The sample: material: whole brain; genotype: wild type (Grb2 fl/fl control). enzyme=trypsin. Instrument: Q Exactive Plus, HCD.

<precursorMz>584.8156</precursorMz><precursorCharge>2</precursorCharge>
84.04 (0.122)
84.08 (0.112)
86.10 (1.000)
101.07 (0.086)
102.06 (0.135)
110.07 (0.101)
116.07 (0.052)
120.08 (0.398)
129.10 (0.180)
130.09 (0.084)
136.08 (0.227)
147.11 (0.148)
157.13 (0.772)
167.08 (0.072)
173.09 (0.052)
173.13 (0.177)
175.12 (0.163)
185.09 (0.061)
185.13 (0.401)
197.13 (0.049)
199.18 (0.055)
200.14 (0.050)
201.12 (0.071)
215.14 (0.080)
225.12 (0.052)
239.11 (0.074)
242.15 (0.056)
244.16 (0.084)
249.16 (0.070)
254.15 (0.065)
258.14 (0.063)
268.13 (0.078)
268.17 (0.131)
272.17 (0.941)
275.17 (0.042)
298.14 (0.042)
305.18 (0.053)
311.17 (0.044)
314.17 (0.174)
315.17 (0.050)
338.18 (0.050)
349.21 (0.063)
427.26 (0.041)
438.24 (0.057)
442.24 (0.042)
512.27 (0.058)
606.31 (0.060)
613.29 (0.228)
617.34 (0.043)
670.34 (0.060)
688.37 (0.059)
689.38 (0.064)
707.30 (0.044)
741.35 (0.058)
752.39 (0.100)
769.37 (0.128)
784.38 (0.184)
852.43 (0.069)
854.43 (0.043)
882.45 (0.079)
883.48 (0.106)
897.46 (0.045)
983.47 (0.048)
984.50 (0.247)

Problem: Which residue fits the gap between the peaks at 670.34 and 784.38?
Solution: The step is 114.04; asparagine (N) has residue mass 114.04 and matches it.

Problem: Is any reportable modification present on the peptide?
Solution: None.

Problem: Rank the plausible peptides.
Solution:
#1 AISINSAYTTK, very high, 99%

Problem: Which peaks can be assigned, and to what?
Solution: 84.08 [Imm-K-17], 86.10 [Imm-L/I], 129.10 [y1-18], 130.09 [y1-17], 136.08 [Imm-Y], 147.11 [y1], 157.13 [a2], 185.13 [b2], 244.16 [a3], 254.15 [b3-18], 315.17 [int. SIN], 349.21 [y3], 512.27 [y4], 670.34 [y6], 784.38 [y7], 897.46 [y8], 984.50 [y9]

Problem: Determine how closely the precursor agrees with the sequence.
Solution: Expected m/z 584.8141; deviation +2.6 ppm.